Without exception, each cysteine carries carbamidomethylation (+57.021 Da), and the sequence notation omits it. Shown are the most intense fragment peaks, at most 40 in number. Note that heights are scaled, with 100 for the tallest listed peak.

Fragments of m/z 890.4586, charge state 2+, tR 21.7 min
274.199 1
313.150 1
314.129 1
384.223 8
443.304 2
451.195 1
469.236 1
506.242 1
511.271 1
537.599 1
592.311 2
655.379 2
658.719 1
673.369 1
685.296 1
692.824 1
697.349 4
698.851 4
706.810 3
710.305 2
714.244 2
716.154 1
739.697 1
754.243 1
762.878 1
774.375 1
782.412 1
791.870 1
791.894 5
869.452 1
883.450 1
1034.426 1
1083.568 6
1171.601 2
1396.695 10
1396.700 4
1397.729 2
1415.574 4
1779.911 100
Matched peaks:
1779.91	parent
1396.70	y14
384.22	b4
1083.57	y11
697.35	b7
698.85	y14^2+
592.31	b6-H2O
762.88	y15^2+
Candidates:
- VVGQPESPGTSSPDPVVK, 60%
- something unlisted, 40%
Precursor neutral mass: 1778.903 Da

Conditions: The biological material was derived from Caulobacter vibrioides NA1000. Recorded for this sample: strain: NA1000; medium: PYE. Digestion: trypsin. The mass spectrometer used for acquisition was timsTOF Pro.